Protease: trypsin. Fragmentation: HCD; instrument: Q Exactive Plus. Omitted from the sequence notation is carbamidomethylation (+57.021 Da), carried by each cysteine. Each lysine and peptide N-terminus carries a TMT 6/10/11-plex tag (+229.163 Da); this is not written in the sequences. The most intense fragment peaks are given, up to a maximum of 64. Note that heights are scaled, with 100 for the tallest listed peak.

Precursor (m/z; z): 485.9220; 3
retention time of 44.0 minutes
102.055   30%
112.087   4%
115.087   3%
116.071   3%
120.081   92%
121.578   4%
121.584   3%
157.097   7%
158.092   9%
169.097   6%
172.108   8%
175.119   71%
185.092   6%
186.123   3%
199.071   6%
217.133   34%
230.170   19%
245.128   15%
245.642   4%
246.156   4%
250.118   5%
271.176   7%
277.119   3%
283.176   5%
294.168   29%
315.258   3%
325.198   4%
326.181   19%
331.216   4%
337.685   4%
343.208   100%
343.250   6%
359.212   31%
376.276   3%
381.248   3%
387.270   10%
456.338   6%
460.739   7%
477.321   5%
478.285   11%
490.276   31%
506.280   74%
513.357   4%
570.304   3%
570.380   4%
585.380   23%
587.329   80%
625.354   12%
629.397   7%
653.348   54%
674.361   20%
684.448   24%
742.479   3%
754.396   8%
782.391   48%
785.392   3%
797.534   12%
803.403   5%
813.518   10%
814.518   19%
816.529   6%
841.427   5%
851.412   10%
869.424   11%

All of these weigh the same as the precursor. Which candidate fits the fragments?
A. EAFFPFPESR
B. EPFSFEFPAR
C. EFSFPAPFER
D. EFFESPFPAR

Answer: D, EFFESPFPAR.

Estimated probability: 0.99
Interpreted peaks: imm(E) = 102.055, imm(R-NH3) = 112.087, imm(F) = 120.081, int(SP-CO) = 157.097, y1-NH3+ = 158.092, int(PA) = 169.097, y3++ = 172.108, y1+ = 175.119, int(SP) = 185.092, int(PF-CO) = 217.133, cleaved tag = 230.170, int(PF) = 245.128, y4++ = 245.642, y2+ = 246.156, int(FE) = 277.119, y5++ = 294.168, y3-H2O+ = 325.198, y3-NH3+ = 326.181, a1+ = 331.216, y6++ = 337.685, y3+ = 343.208, b1+ = 359.212, a2+ = 478.285, y4+ = 490.276, b2+ = 506.280, y5-NH3+ = 570.304, y5+ = 587.329, a3+ = 625.354, b3+ = 653.348, y6+ = 674.361, a4+ = 754.396, b4+ = 782.391, y7-H2O+ = 785.392, y7+ = 803.403, a5+ = 841.427, b5-H2O+ = 851.412, b5+ = 869.424